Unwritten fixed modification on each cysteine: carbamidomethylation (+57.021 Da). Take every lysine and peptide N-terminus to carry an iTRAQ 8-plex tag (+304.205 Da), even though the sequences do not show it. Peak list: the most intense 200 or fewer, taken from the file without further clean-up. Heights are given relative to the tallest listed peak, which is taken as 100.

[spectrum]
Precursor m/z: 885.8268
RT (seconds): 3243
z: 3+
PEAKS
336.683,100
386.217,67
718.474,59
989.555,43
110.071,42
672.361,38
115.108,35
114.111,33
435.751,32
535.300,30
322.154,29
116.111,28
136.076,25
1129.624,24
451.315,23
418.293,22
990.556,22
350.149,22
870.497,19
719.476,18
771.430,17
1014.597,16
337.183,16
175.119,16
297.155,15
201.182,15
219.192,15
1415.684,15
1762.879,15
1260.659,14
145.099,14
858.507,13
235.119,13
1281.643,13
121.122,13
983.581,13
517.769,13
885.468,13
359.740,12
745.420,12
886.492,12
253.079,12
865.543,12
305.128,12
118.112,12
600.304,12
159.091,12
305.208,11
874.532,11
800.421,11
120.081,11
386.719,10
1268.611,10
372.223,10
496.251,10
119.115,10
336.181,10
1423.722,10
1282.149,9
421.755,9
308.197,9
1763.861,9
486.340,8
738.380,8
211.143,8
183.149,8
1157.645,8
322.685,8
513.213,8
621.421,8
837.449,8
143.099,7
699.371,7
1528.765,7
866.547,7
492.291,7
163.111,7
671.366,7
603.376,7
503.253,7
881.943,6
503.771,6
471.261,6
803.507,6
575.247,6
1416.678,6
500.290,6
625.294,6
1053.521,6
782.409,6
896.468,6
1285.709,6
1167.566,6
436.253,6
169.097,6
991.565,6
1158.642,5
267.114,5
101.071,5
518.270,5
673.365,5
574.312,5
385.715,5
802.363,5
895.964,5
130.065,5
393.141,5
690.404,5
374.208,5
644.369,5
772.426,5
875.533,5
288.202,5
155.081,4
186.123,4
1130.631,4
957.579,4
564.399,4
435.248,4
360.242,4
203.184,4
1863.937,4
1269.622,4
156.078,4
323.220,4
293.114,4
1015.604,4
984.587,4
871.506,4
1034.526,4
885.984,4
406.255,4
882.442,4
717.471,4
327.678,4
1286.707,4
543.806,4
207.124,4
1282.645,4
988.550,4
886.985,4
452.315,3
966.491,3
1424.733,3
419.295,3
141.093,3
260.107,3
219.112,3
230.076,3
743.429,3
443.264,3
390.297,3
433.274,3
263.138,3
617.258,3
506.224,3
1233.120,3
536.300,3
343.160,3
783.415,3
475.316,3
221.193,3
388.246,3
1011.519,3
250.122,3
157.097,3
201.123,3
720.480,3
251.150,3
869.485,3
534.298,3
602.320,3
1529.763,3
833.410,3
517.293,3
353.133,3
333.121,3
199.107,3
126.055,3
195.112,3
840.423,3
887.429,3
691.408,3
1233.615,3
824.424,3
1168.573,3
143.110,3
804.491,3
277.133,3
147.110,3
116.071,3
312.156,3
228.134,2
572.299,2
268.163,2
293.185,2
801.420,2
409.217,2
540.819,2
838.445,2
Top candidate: IGQSLADPAQYDNLFPGLK
How sure: near certain, 99%
Not ruled out: none found
Formula: C107[13C]14H191N29[15N]2O35; Precursor mass error: +2.1 ppm; Backbone bonds with an ion: 13 of 18; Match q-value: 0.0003; Protein's organism: Penaeus vannamei
Labelled peaks:
m/z 451.315: y1
m/z 564.399: y2
m/z 621.421: y3
m/z 718.474: y4
m/z 359.740: y4++
m/z 865.543: y5
m/z 433.274: y5++
m/z 418.293: b1
m/z 475.316: b2
m/z 603.376: b3
m/z 690.404: b4
m/z 874.532: b6
m/z 989.555: b7
m/z 1157.645: b9
m/z 1285.709: b10
m/z 390.297: a1
m/z 101.071: immonium Q
m/z 136.076: immonium Y
m/z 114.111: reporter ion
m/z 115.108: reporter ion
m/z 116.111: reporter ion
m/z 118.112: reporter ion
m/z 119.115: reporter ion
m/z 121.122: reporter ion
m/z 360.242: y4++ 13C
m/z 419.295: b1 13C
m/z 452.315: y1 13C
m/z 691.408: b4 13C
m/z 719.476: y4 13C
m/z 720.480: y4 13C2
m/z 866.547: y5 13C
m/z 875.533: b6 13C
m/z 990.556: b7 13C
m/z 991.565: b7 13C2
m/z 1158.642: b9 13C
m/z 1286.707: b10 13C

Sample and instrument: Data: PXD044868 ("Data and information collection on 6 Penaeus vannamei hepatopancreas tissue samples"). Sample origin: Penaeus vannamei. Conditions of this sample: material: hepatopancreas; treatment: white spot syndrome virus infection; time: 12 h post infection. Peptides were produced with trypsin as the protease. Tandem mass spectra were obtained on Q Exactive HF.